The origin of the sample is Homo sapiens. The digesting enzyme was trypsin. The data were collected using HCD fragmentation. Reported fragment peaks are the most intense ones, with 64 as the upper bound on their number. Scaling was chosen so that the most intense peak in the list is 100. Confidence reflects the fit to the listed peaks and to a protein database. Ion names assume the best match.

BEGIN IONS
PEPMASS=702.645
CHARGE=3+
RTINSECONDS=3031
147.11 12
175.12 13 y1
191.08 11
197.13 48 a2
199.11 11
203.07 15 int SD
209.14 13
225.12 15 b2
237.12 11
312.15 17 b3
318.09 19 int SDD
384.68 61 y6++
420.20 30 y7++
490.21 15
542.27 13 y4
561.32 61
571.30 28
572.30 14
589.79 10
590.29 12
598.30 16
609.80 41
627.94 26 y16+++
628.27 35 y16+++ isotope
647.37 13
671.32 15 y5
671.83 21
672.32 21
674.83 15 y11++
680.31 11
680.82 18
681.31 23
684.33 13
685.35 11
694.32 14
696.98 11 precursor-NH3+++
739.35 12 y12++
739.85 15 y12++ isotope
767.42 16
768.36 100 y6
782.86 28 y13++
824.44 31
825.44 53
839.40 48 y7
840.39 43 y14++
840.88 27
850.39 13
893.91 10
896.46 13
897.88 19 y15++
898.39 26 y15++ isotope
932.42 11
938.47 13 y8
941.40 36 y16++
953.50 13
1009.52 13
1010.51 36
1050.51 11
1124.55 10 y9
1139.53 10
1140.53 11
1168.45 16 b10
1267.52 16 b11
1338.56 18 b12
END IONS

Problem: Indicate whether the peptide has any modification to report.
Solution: Yes. To report: cyclisation to pyroglutamate on the N-terminus.

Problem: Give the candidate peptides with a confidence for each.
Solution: (pyro)-QISDDSESHWVAPEHTER (confidence 99%)